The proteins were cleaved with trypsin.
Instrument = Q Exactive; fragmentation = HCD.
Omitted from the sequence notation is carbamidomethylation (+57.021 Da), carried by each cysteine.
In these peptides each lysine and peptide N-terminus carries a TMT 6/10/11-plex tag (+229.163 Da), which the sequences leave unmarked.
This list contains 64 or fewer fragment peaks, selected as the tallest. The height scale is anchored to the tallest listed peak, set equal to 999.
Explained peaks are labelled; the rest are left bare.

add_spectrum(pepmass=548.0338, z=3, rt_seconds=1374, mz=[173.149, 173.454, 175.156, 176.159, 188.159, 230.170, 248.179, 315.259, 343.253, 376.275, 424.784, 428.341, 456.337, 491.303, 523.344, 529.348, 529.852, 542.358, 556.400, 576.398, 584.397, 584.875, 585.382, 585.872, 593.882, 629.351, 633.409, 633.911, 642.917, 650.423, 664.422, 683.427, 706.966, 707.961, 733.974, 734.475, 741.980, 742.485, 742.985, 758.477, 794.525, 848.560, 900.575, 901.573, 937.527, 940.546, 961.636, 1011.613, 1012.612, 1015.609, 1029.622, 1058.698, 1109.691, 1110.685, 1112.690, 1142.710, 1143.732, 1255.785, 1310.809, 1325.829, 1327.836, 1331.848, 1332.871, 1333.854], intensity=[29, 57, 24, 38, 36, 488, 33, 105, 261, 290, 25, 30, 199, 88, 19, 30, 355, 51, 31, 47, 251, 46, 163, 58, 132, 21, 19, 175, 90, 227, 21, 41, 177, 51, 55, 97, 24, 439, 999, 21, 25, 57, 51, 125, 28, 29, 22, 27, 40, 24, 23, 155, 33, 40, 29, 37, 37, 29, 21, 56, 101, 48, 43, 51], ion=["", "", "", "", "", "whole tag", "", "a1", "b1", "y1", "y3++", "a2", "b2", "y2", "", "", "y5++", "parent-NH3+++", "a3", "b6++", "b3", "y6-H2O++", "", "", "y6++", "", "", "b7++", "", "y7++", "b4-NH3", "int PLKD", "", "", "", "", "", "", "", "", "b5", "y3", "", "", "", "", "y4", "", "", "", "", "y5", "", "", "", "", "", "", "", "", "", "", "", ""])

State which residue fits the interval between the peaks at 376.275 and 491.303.
The observed gap, 115.028, agrees with the residue mass of aspartate (D), 115.027.

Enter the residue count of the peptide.
It contains 8 residues.

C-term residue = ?
Lysine [K].

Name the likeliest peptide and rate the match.
LIQPLKDK [0.99]